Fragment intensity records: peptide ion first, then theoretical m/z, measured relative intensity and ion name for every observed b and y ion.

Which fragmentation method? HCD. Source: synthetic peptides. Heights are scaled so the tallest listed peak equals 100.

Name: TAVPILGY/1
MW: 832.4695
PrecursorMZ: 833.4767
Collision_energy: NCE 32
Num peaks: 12
173.09 18 b2
182.08 15 y1
239.10 10 y2
272.16 18 b3
352.19 46 y3
369.21 22 b4
465.27 3 y4
482.30 12 b5
562.32 100 y5
595.38 7 b6
652.40 3 b7
661.39 6 y6

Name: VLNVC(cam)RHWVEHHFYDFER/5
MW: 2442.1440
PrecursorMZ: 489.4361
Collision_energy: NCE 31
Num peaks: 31
175.12 40 y1
213.16 11 b2
226.12 3 y3 2+
304.16 19 y2
327.20 4 b3
438.70 3 y6 2+
440.23 3 b7 2+
451.23 69 y3
507.23 61 y7 2+
522.24 2 y11 3+
523.26 1 b12 3+
533.27 9 b8 2+
566.26 52 y4
575.76 28 y8 2+
619.96 3 y13 3+
640.28 9 y9 2+
647.33 8 b10 2+
664.98 2 b15 3+
673.30 27 y14 3+
689.81 16 y10 2+
706.32 35 y15 3+
715.86 6 b11 2+
729.32 100 y5
744.34 41 y16 3+
782.85 9 y11 2+
851.38 2 y12 2+
876.39 79 y6
1013.45 24 y7
1065.54 3 b8
1150.51 4 y8
1279.55 1 y9

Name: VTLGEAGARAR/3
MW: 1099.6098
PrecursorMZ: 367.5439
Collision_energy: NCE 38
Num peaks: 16
175.12 46 y1
201.12 29 b2
237.15 3 y4 2+
246.16 21 y2
265.66 7 y5 2+
301.18 81 y6 2+
365.70 21 y7 2+
394.21 100 y8 2+
428.24 2 b9 2+
450.75 76 y9 2+
473.29 3 y4
501.28 29 y10 2+
530.32 18 y5
601.35 26 y6
730.40 6 y7
787.42 39 y8